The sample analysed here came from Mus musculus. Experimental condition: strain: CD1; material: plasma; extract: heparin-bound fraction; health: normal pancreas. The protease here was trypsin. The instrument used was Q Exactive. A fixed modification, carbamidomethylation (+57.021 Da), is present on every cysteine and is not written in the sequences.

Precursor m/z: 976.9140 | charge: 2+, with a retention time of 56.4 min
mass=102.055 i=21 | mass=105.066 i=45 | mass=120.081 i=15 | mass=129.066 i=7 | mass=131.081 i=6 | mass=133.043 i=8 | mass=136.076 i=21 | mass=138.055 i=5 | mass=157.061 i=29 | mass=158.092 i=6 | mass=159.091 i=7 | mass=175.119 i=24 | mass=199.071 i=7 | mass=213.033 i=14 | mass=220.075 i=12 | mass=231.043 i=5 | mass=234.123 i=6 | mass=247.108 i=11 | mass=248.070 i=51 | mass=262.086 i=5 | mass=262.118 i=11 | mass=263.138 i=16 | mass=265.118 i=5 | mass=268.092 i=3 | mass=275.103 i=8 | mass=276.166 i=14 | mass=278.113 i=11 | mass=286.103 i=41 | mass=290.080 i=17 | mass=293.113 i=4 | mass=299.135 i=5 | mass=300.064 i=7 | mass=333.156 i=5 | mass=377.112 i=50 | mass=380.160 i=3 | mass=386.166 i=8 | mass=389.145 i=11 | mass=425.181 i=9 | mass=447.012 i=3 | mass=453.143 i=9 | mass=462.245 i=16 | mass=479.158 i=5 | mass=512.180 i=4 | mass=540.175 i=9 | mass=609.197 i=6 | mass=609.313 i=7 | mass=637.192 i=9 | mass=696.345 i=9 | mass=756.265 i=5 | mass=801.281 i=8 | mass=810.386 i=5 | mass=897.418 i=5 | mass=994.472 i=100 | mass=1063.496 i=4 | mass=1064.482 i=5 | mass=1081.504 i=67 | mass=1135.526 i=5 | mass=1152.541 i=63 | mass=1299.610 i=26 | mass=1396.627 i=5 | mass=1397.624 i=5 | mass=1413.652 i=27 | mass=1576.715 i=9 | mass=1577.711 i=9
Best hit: SCEYNFASPSNSFWTR
ID confidence: 99%
Theoretical neutral mass: 1951.8159 Da
Error: -1.3 ppm
Backbone bonds with an ion: 14 of 15
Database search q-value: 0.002
Cleavage: one end was not made by the enzyme
Order not shown by the fragments: S1-C2
Matched peaks: 102.055: imm E, 120.081: imm F, 133.043: imm C(cam), 136.076: imm Y, 158.092: y1-NH3, 159.091: imm W, 175.119: y1, 220.075: a2, 234.123: int. NF-CO, 248.070: b2, 262.086: int. CE-CO, 262.118: int. NF, 265.118: int. EY-CO, 275.103: int. EY-H2O, 276.166: y2, 278.113: int. YN, 290.080: int. CE, 293.113: int. EY, 299.135: int. PSN, 333.156: int. NFA, 377.112: b3, 386.166: int. SPSN, 425.181: int. YNF, 453.143: int. CEY, 462.245: y3, 512.180: a4, 540.175: b4, 609.313: y4, 637.192: b5-NH3, 696.345: y5, 801.281: b6, 810.386: y6, 897.418: y7, 994.472: y8, 1063.496: y9-H2O, 1064.482: y9-NH3, 1081.504: y9, 1152.541: y10, 1299.610: y11, 1396.627: y12-NH3, 1397.624: y12-NH3 13C, 1413.652: y12, 1576.715: y13, 1577.711: y13 13C